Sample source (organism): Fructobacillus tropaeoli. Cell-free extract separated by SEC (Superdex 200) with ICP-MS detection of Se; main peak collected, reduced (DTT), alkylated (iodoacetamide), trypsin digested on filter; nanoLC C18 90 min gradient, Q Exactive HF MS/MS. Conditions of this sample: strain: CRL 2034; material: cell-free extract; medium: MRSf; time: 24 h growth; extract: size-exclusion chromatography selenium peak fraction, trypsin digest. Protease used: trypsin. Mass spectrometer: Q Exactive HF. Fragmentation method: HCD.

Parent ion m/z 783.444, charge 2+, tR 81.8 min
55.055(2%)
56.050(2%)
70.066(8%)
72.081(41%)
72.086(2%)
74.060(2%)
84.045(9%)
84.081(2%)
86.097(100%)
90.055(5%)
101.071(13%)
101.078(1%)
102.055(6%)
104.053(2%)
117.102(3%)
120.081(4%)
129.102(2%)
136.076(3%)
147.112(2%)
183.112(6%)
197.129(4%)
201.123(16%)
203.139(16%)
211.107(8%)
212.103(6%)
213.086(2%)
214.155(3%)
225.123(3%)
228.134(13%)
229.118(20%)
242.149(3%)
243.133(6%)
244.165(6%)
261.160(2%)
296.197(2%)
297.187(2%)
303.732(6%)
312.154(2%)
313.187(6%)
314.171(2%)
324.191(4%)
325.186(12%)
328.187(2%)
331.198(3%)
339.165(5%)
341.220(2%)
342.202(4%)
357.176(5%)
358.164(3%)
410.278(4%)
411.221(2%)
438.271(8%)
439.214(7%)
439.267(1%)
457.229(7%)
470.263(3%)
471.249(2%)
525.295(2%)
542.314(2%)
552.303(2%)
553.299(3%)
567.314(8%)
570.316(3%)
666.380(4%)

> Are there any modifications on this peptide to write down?
No reportable modification.

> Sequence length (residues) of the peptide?
Peptide length = 14 residues.

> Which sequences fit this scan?
EVLDLPNLIEVQLA
How sure: 0.99
Alternative assignments: n/a

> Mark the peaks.
90.06 -> y1 +A, 203.14 -> y2 +L, 331.20 -> y3 +Q, 229.12 -> b2 +EV, 342.20 -> b3 +L, 457.23 -> b4 +D, 570.32 -> b5 +L, 313.19 -> y3-H2O, 314.17 -> y3-NH3, 211.11 -> b2-H2O, 324.19 -> b3-H2O, 439.21 -> b4-H2O, 552.30 -> b5-H2O, 102.06 -> a1, 201.12 -> a2, 212.10 -> internal-PN, 214.16 -> internal-QL-CO, 225.12 -> internal-IE-H2O, 228.13 -> internal-NL, 242.15 -> internal-QL, 243.13 -> internal-IE, 325.19 -> internal-LPN, 328.19 -> internal-VLD, 339.17 -> internal-EVQ-H2O, 341.22 -> internal-NLI, 357.18 -> internal-EVQ, 438.27 -> internal-LPNL, 470.26 -> internal-NLIE, 567.31 -> internal-PNLIE, 666.38 -> internal-PNLIEV, 70.07 -> Imm-P, 72.08 -> Imm-V, 84.05 -> Imm-E-H2O, 86.10 -> Imm-L/I, 101.07 -> Imm-Q

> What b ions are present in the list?
b2, b3, b4 and b5.

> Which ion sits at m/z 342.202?
mz=342.202; ion=b3; description=the first 3 residues (EVL), charge 1+